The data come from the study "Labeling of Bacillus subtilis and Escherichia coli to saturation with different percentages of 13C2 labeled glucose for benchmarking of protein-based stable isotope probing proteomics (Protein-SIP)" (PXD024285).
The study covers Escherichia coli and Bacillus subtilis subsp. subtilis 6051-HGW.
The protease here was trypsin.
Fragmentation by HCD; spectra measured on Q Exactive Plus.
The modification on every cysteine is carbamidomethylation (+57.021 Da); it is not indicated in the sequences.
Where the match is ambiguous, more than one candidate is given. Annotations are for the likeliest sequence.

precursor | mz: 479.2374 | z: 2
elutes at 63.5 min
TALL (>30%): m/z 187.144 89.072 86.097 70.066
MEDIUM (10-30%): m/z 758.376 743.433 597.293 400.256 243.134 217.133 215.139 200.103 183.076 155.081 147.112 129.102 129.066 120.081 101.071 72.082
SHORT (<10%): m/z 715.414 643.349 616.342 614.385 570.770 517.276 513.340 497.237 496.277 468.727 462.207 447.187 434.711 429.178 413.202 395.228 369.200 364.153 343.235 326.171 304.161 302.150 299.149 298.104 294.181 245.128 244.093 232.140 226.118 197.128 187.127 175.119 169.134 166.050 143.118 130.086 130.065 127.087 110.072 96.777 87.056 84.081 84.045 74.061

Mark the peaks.
74.061 (imm T) | 84.045 (imm Q-NH3) | 84.081 (imm K-NH3) | 101.071 (imm Q) | 120.081 (imm F) | 129.102 (y(1)-H2O) | 130.086 (y(1)-NH3) | 147.112 (y(1)) | 183.076 (b(2)-NH3) | 200.103 (b(2)) | 294.181 (y(2)) | 298.104 (b(3)-NH3) | 395.228 (y(3)) | 434.711 (y(7)-H2O²⁺) | 462.207 (b(4)) | 496.277 (y(4)) | 643.349 (y(5)) | 758.376 (y(6))

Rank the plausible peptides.
1. AQDFTTFK (near certain)
Probably mixed in: TIETIGPVK, charge 2, m/z 479.28; its peaks: 215.139 (b(2)) | 343.235 (y(3)) | 400.256 (y(4)) | 513.340 (y(5)) | 614.385 (y(6)) | 743.433 (y(7))